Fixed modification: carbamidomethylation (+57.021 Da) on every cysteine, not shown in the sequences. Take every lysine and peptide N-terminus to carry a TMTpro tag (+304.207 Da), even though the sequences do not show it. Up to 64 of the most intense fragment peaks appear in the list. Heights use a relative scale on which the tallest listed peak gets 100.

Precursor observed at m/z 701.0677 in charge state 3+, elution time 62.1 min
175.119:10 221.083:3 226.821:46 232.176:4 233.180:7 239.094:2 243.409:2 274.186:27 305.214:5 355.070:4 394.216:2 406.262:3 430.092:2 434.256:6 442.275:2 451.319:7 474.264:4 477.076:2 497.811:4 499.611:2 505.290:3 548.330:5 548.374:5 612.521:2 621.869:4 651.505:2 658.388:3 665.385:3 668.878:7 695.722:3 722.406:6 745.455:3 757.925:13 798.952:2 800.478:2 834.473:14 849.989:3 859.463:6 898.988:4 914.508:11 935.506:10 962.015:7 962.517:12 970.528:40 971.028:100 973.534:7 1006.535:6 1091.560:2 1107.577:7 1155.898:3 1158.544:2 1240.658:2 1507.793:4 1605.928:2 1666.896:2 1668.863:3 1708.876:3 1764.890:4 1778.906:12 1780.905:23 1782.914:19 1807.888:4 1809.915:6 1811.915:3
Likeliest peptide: EAGKTFSNAIAEVR
Certainty: high
Modified residues: only the fixed ones | Molecular formula: C80[13C]14H155N21[15N]4O28 | Calculated mass: 2100.1824 Da | Explained intensity: 27% | Neutral mass: 2100.181 Da
Identified fragments:
mz,ion
175.119,y1
274.186,y2
305.214,cleaved tag
406.262,a1
434.256,b1
474.264,y4
497.811,b4 2+
505.290,b2
548.330,b5 2+
621.869,b6 2+
658.388,y6
665.385,b7 2+
722.406,b8 2+
757.925,b9 2+
798.952,y12 2+
834.473,y13 2+
849.989,b11 2+
859.463,y8
914.508,b12 2+
1006.535,y9
1107.577,y10

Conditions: enzyme=trypsin. Data were collected on Orbitrap Fusion Lumos.